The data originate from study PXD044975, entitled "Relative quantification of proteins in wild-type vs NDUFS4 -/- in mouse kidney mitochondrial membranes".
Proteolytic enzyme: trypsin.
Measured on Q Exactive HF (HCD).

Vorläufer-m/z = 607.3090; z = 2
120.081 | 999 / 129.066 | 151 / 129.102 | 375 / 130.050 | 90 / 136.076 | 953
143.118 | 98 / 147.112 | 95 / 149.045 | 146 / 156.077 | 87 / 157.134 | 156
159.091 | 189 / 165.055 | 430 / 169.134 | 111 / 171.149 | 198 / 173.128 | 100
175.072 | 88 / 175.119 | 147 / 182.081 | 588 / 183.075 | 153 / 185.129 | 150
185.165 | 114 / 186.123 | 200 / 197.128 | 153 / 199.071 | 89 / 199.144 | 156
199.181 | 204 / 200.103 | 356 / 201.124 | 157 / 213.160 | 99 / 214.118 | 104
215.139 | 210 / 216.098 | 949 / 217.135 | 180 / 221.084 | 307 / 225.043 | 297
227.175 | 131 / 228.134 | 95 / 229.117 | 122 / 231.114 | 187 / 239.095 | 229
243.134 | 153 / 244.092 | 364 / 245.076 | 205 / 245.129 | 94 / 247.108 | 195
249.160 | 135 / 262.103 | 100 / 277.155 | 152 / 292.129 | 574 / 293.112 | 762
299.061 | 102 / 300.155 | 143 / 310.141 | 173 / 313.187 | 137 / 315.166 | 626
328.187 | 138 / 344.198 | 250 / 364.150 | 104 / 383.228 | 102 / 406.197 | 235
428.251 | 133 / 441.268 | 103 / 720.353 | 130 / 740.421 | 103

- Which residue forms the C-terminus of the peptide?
  It is tyrosine (Y).

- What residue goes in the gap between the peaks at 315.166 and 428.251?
  The gap comes to 113.085. The residue that fits is leucine or isoleucine (L/I), residue mass 113.084.

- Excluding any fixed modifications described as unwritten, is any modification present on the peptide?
  No.

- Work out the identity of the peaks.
  - y1, 182.081
- y2, 310.141
- b2, 216.098
- b3, 315.166
- b4, 428.251
- b6, 720.353
- y2-H2O, 292.129
- y2-NH3, 293.112
- y3-NH3, 364.150
- b2-NH3, 199.071
- int LAQ, 313.187
- int LYE, 406.197
- imm(Y), 136.076

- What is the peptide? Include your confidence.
  - TNVLYELAQY	0.99